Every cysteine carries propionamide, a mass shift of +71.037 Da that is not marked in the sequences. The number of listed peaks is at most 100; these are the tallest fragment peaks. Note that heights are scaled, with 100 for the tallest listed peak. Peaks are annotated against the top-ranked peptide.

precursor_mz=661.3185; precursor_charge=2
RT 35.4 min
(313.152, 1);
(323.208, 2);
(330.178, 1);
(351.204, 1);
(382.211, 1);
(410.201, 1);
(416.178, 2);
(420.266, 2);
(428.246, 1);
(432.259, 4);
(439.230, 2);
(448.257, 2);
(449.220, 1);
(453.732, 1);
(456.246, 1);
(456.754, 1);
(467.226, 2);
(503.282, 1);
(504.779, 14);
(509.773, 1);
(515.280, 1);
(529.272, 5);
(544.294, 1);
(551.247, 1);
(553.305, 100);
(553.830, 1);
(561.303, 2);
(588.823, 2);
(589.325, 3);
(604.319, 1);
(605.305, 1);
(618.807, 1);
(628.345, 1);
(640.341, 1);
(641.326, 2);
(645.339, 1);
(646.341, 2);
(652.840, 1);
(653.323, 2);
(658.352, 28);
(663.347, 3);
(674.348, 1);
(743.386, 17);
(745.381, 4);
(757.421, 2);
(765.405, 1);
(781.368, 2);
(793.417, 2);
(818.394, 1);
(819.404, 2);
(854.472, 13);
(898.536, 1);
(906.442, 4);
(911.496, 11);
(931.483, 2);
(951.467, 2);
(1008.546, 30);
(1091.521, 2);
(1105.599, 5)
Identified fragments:
  646.341 y5
  743.386 y6
  906.442 y7
  453.732 y7(2+)
  1091.521 y9
  416.178 b4
Candidates, best first:
- TEGQYPSICPR, 0.90
Precursor mass error: +7.0 ppm; Backbone bonds with an ion: 4 of 10; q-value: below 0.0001; Protein: Protein mono-ADP-ribosyltransferase PARP4 (PARP4, Q9UKK3); Protein positions: 1679-1689; Taxon: Homo sapiens; Precursor neutral mass: 1320.622 Da
Likely co-fragmented peptide: GSAPPGPVPEGSIR/2 at m/z 660.85, with b4 313.152, b5 410.201, y4 432.259, b6 467.226, y5 561.303, y6 658.352, b8 663.347, y7 757.421, y8 854.472, y9 911.496, y10 1008.546, y11 1105.599

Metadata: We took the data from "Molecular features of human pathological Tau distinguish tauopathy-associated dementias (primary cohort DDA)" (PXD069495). The sample analysed here came from Homo sapiens. Sample details: material: cerebral cortex; clinical group: Alzheimer disease; extract: sarkosyl-insoluble fraction. Enzyme used for proteolysis: trypsin. MS used: timsTOF Pro.